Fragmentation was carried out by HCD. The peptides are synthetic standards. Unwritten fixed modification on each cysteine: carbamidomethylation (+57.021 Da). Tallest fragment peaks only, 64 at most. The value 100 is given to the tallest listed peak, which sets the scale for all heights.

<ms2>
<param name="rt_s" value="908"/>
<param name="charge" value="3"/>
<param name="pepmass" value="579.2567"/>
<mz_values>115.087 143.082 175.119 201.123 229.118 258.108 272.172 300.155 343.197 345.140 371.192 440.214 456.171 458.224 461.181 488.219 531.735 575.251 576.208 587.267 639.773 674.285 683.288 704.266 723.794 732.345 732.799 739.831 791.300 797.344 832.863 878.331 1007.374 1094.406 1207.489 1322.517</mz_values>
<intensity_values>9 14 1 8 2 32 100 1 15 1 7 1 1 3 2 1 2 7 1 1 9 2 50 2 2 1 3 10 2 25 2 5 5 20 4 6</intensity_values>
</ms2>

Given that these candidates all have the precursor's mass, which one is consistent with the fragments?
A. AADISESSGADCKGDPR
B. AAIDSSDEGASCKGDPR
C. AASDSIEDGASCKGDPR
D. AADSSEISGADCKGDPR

The answer is A. Matched b and y ions per candidate: 17 for A, 11 for B, 9 for C and 12 for D.

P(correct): 99%
Identified fragments:
ion	m/z
a2	115.087
b2	143.082
y1	175.119
internal IS	201.123
internal DI	229.118
b3	258.108
y2	272.172
internal ADI	300.155
a4	343.197
b4	371.192
b5-H2O	440.214
b5	458.224
internal DCKG	461.181
y9^2	488.219
y10^2	531.735
y11^2	575.251
b6	587.267
y12^2	639.773
y13-H2O^2	674.285
y13^2	683.288
b15-H2O^2	723.794
y6	732.345
b15^2	732.799
y14^2	739.831
y15^2	797.344
y16^2	832.863